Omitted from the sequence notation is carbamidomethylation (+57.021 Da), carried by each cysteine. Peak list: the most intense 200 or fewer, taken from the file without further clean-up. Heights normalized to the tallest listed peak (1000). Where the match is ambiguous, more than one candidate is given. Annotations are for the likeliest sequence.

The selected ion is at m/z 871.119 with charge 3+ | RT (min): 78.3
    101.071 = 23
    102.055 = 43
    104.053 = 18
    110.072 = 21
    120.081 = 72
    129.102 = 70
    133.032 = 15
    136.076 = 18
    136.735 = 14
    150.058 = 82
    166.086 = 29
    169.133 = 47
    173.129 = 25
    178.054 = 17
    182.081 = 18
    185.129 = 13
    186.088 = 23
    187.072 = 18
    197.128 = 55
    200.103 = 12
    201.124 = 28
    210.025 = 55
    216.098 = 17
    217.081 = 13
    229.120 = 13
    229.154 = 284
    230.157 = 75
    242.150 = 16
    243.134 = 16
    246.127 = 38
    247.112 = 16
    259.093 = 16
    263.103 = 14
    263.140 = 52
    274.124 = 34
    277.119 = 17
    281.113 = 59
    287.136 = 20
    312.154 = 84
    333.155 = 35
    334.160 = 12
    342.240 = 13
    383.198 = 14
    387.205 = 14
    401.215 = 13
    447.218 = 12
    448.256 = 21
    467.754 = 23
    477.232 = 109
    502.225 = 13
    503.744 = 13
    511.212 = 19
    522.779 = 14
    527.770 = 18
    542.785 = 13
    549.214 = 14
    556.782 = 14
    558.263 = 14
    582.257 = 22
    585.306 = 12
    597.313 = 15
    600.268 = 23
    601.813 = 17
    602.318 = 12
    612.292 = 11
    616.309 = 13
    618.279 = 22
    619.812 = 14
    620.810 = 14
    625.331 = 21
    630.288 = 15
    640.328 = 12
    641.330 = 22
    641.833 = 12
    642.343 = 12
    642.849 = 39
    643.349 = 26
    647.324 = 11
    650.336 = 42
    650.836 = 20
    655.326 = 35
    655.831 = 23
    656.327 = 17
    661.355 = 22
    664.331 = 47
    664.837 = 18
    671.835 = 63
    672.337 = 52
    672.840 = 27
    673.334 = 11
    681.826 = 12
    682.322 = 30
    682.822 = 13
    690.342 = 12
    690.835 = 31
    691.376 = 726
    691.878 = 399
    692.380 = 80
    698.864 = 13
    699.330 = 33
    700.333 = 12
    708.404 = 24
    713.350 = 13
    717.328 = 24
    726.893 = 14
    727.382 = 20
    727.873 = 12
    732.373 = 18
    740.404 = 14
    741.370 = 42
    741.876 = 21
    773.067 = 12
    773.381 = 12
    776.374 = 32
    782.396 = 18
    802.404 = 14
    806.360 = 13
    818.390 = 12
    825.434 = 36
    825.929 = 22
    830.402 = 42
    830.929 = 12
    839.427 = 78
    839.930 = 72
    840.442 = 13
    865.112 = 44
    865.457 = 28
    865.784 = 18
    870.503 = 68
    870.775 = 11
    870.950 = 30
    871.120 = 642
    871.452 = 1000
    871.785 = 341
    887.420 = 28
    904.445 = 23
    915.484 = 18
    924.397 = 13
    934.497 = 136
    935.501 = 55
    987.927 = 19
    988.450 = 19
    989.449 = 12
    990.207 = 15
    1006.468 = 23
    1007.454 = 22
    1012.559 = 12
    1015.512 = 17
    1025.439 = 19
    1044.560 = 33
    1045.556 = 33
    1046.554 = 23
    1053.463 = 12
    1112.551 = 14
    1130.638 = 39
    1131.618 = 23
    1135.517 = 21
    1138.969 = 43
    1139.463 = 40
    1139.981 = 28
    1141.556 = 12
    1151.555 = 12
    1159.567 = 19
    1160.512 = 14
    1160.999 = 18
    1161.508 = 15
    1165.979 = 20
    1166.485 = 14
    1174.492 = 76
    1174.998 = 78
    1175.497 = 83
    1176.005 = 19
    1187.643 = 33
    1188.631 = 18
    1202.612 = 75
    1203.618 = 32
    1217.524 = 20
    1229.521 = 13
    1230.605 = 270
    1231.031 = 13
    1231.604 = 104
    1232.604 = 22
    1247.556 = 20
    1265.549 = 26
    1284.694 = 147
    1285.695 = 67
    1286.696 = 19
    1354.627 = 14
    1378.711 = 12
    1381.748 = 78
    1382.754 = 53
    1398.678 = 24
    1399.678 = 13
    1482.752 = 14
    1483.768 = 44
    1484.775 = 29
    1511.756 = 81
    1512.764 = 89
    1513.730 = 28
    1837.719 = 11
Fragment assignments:
- y1 +Y, 182.08
- y6, 708.40
- y8 +PE, 934.50
- y8²⁺, 467.75
- y11 +GPV, 1187.64
- y12 +P, 1284.69
- y12²⁺, 642.85
- y13 +P, 1381.75
- y13²⁺, 691.38
- y14²⁺ +A, 726.89
- b2 +[Acetyl]-SG, 187.07
- b6, 630.29
- b8 +SL, 830.40
- b9 +G, 887.42
- b10 +K, 1015.51
- b12 +GS, 1159.57
- b13 +A, 1230.61
- b14²⁺ +P, 664.33
- b16²⁺ +PG, 741.37
- b18²⁺ +PV, 839.43
- b11-H2O²⁺, 527.77
- b12-H2O, 1141.56
- b14-H2O²⁺, 655.33
- b16-H2O²⁺, 732.37
- b18-NH3²⁺, 830.93
- a1, 102.06
- a8, 802.40
- a13, 1202.61
- precursor-H2O³⁺, 865.11
- precursor³⁺, 871.12
- int. PV-CO, 169.13
- int. SL-CO, 173.13
- int. PV, 197.13
- int. SL, 201.12
- int. GSA, 216.10
- int. ES, 217.08
- int. PPGPV, 448.26
- immonium Y, 136.08
- y12²⁺ iso1, 643.35
- b14-H2O²⁺ iso1, 655.83
- b14-H2O²⁺ iso2, 656.33
- b14²⁺ iso1, 664.84
- y13²⁺ iso1, 691.88
- y13²⁺ iso2, 692.38
- b16²⁺ iso1, 741.88
- b18²⁺ iso1, 839.93
- precursor³⁺ iso1, 871.45
- precursor³⁺ iso2, 871.79
- y8 iso1, 935.50
- a13 iso1, 1203.62
- b13 iso1, 1231.60
- b13 iso2, 1232.60
- y12 iso1, 1285.70
- y12 iso2, 1286.70
- y13 iso1, 1382.75
Interpretation: [Acetyl]-SGESARSLGKGSAPPGPVPEGSIRIY
Confidence: 99%
Formula: C113H183N33O38
Matched intensity: 57%
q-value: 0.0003
From protein: Glutathione S-transferase omega-1 (GSTO1, P78417)
Location: 2-27
Order taken from the database: S1-G2, E3-R6, S7-L8, G11-S12, P17-V18, P19-E20, G21-I25

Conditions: Sample from Homo sapiens. Recorded for this sample: material: prefrontal cortex, sarkosyl-insoluble filament extract; clinical group: FTLD-TDP type C; extract: sarkosyl-insoluble, chymotrypsin digest; fraction: 1. Proteolysis: chymotrypsin. The mass spectrometer used was Q Exactive Plus, with HCD as the fragmentation method.